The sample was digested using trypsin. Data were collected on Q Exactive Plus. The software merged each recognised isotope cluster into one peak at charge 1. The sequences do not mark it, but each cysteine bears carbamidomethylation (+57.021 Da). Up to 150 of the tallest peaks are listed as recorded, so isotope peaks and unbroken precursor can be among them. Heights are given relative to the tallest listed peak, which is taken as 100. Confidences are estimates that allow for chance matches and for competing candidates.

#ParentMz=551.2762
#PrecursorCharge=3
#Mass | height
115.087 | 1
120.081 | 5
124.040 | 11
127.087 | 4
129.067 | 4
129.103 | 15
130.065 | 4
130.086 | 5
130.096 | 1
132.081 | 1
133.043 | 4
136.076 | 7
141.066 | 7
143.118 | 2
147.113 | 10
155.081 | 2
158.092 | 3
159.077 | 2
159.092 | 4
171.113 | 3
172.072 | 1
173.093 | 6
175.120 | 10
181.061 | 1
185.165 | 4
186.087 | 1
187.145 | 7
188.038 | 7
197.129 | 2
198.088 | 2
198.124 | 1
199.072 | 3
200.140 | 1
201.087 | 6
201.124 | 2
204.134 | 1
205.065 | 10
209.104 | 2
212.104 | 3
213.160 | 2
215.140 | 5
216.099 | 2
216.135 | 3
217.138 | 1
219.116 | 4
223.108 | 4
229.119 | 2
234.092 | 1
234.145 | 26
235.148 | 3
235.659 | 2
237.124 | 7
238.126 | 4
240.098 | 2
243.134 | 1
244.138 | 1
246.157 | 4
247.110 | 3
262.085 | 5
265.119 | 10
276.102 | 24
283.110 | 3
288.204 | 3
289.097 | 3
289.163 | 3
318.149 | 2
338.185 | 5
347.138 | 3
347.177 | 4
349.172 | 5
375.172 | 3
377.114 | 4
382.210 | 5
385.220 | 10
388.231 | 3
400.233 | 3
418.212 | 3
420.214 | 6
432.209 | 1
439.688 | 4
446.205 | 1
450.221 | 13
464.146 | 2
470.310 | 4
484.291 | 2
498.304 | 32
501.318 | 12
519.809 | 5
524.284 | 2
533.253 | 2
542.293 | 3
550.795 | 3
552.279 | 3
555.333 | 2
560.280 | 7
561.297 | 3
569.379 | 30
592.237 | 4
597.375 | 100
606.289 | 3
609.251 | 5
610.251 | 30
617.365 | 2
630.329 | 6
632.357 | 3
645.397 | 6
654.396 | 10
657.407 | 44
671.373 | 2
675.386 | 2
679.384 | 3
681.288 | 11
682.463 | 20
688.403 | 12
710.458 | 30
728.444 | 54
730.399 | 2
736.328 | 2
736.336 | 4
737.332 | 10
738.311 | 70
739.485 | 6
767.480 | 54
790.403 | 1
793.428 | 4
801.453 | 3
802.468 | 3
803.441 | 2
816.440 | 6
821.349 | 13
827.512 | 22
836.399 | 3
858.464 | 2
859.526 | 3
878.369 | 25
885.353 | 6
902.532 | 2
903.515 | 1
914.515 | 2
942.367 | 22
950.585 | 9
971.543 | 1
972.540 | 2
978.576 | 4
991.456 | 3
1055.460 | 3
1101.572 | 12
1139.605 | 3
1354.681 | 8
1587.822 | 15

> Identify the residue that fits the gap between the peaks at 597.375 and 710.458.
That is a gap of 113.083, so it matches leucine or isoleucine (L/I) (residue mass 113.084).

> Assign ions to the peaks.
y1 +K 147.113, y2 +S 234.145, y3 +D 349.172, y4 +T 450.221, y5 +C 610.251, y6 +A 681.288, y7 +G 738.311, y8 +M(ox) 885.353, y9 +G 942.367, y10 +I 1055.460, b3 +LRD 385.220, b4 +I 498.304, b5 +V 597.375, b6 +I 710.458, b7 +G 767.480, b8 +M(ox) 914.515, b9 +G 971.543, y1-H2O 129.103, y1-NH3 130.086, y2-H2O 216.135, y4-H2O 432.209, y5-H2O 592.237, y8-CH4SO 821.349, y9-CH4SO 878.369, y10-CH4SO 991.456, b2-NH3++ 127.087, b10-CH4SO 978.576, b13-CH4SO 1354.681, a4 470.310, a5 569.379, a6 682.463, a7 739.485, int(GA) 129.067, int(IG-CO) 143.118, int(IG) 171.113, int(IV-CO) 185.165, int(DI-CO) 201.124, int(GM(ox)) 205.065, int(IV) 213.160, int(DI) 229.119, int(CT-CO) 234.092, int(CT) 262.085, int(M(ox)GA) 276.102, int(GAC) 289.097, int(IGM(ox)) 318.149, int(IGM(ox)G) 375.172, int(CTD) 377.114, int(CTDS) 464.146, int(RDIV) 484.291, imm(C(cam)) 133.043, y2-H2O 13C 217.138, y2 13C 235.148

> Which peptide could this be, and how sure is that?
1. LRDIVIGM(ox)GACTDSK - 99%

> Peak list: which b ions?
b3, b4, b5, b6, b7, b8 and b9.

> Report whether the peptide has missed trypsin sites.
1 in total, after R2.